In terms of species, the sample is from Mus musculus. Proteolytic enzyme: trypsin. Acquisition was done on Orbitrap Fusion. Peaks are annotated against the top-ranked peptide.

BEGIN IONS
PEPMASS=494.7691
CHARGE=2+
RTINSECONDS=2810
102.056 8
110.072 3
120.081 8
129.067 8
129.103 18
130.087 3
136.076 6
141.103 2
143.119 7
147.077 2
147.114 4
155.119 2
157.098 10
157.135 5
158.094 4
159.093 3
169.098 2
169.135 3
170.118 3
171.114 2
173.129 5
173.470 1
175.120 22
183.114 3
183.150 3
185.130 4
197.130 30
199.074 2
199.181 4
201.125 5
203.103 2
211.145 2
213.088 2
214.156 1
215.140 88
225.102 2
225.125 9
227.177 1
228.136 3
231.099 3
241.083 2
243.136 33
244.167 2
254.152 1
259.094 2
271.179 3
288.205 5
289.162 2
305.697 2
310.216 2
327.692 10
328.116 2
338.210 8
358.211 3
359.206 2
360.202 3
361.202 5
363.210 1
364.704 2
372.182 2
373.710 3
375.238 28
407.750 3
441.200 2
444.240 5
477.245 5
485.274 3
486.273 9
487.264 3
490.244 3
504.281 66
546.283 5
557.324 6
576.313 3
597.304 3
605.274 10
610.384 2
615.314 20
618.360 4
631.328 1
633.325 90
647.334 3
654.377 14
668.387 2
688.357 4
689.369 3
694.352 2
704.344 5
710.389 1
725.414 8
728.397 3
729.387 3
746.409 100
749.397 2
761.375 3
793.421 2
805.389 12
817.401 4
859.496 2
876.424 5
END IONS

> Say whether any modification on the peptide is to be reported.
The answer is no.

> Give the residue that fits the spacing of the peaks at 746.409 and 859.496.
gap=113.087; residue=leucine or isoleucine (L/I); residue mass=113.084

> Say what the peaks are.
746.409 → y6
633.325 → y5
215.140 → a2
504.281 → y4
243.136 → b2
375.238 → y3
175.120 → y1
615.314 → y5-H2O
486.273 → y4-H2O
225.125 → b2-H2O
102.056 → a1
338.210 → b3-H2O
288.205 → y2
201.125 → internal SL
173.129 → internal SL-CO
158.094 → y1-NH3
199.181 → internal IL-CO
729.387 → y6-NH3
183.114 → internal SL-H2O
231.099 → internal EE-CO
358.211 → y3-NH3
373.710 → y6++
271.179 → y2-NH3
728.397 → y6-H2O
259.094 → internal EE
372.182 → internal LEE
859.496 → y7
364.704 → y6-H2O++
241.083 → internal EE-H2O
227.177 → internal IL

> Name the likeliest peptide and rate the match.
1) EILEESLR: 0.99
Likely co-fragmented peptide: LATVDEWR (2+), giving b2 185.130, y2 361.202, y3 490.244, y4 605.274, y5 704.344, y6 805.389, y7 876.424